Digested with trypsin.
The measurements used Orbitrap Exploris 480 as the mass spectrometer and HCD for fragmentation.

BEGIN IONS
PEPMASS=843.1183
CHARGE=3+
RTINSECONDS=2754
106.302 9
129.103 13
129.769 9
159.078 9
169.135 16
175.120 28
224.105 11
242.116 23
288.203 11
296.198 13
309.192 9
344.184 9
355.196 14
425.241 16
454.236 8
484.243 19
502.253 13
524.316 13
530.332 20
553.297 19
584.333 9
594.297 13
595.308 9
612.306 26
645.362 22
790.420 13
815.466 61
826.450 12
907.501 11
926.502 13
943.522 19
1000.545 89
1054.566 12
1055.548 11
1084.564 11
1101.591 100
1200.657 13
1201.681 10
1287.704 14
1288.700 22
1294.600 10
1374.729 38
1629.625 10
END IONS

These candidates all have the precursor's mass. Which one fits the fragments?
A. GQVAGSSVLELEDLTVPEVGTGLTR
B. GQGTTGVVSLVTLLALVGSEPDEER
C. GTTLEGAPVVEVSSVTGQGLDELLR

Answer: C (GTTLEGAPVVEVSSVTGQGLDELLR). b and y ions matched in the spectrum: 1 for A, 1 for B and 13 for C.

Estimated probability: 0.99
Ion assignments:
1101.591: y10
1000.545: y9
815.466: y7
1374.729: y13
175.120: y1
612.306: b7-H2O
242.116: b3-H2O
1288.700: y12 isotope
645.362: y5
530.332: y4
484.243: b5-H2O
943.522: y8
425.241: internal PVVE
1287.704: y12
355.196: b4-H2O
926.502: y8-NH3
1200.657: y11
296.198: internal PVV
502.253: b5
907.501: b10-H2O
288.203: y2
1084.564: y10-NH3
159.078: b2
344.184: internal TLE